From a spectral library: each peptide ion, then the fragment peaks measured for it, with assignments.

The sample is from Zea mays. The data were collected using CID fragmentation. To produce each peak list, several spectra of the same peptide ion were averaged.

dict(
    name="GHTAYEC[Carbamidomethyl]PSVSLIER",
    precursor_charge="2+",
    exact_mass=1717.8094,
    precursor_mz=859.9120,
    MZ=np.array([851.398, 862.389, 659.270, 900.511, 1060.527, 850.896, 819.297, 617.350, 837.857, 1524.733, 1189.585, 367.166, 753.817, 989.482, 441.190, 839.888, 842.391, 235.075, 722.293, 607.267, 649.260, 1424.672, 644.267, 292.118, 234.142, 869.242, 592.169, 682.249, 799.894, 822.382, 1102.446, 418.209, 806.381, 530.223, 851.519, 1525.696, 302.087, 321.154, 517.196, 762.843, 787.352, 1302.557, 513.236, 550.206, 709.860, 323.139, 1423.664, 543.245, 669.318, 968.841, 1203.565, 560.270, 802.841, 816.394, 852.463, 524.722, 303.114, 583.246, 748.195, 776.842, 792.406, 571.204, 805.400, 861.779]),
    ab=np.array([999, 717, 673, 572, 480, 464, 441, 363, 287, 235, 229, 217, 217, 213, 192, 187, 180, 179, 179, 177, 177, 172, 167, 164, 164, 160, 158, 154, 151, 143, 143, 142, 141, 136, 135, 135, 134, 134, 133, 132, 130, 130, 129, 124, 123, 122, 122, 121, 121, 120, 120, 119, 119, 118, 118, 117, 115, 114, 114, 114, 114, 113, 113, 113]),
    ion=["prec-NH3++", "", "b6+", "y8+", "y9+", "prec-H2O++", "b7+", "y5+", "", "y13+", "y10+", "b4+", "", "", "", "", "", "", "", "", "", "y12+ iso1", "", "", "", "", "", "", "", "y14-H2O++", "b10+", "", "", "b5+", "", "", "", "", "", "y13++", "", "b12+", "", "", "", "", "y12+", "", "", "", "", "", "", "", "", "", "", "", "", "", "", "", "", ""]
)
Confidence: 99%

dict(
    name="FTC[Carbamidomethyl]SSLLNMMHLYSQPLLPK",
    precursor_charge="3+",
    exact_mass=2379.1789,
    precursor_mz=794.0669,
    MZ=np.array([1067.026, 987.013, 1066.525, 986.511, 943.497, 711.352, 942.997, 842.938, 745.034, 786.398, 391.136, 899.477, 788.054, 244.161, 249.118, 1117.044, 945.527, 567.378, 782.469, 496.177, 933.420, 1059.610, 300.151, 583.213, 221.124, 678.283, 405.170, 409.148, 907.396, 565.198, 809.376, 788.434, 983.457, 413.234, 598.333, 961.441, 1012.966, 898.388, 729.373, 768.368, 791.372, 778.706]),
    ab=np.array([999, 799, 692, 558, 440, 406, 345, 299, 298, 288, 264, 263, 221, 205, 195, 180, 179, 172, 167, 130, 114, 113, 113, 112, 108, 107, 106, 103, 96, 93, 90, 88, 87, 87, 86, 86, 85, 85, 63, 61, 61, 59]),
    ion=["y18++ iso1", "y17++ iso1", "y18++", "y17++", "y16++ iso1", "y18+++", "y16++", "y14++", "y19+++", "y13++", "b3-H2O+", "y15++", "prec-H2O+++", "y2+", "b2+", "y19++", "y8+", "y5+", "y7+", "b4+", "", "", "", "b5+", "a2+", "b6-H2O+", "", "b3+", "b15++", "b5-H2O+", "b7+", "", "", "", "y10++", "", "", "b15-H2O++", "y12++", "", "b7-H2O+", ""]
)
Confidence: 99%

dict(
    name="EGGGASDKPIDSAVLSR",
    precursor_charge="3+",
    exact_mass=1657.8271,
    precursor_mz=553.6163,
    MZ=np.array([747.390, 644.338, 474.293, 375.229, 632.361, 957.528, 765.388, 736.877, 545.330, 684.288, 354.131, 679.857, 708.366, 781.338, 283.098, 860.469, 708.876, 894.420, 543.310, 1010.452, 262.145, 666.275, 1009.448]),
    ab=np.array([999, 835, 681, 665, 660, 640, 524, 478, 457, 417, 349, 344, 338, 241, 220, 215, 198, 160, 154, 146, 144, 136, 135]),
    ion=["y7+", "y12++", "y4+", "y3+", "y6+", "y9+", "y16++", "y15++", "y5+", "b8-H2O+", "b5-H2O+", "y13++", "y14++", "b9-H2O+", "b4-H2O+", "y8+", "y14++ iso1", "b10-H2O+", "y10++", "b11-H2O+ iso1", "y2+", "", "b11-H2O+"]
)
Confidence: 99%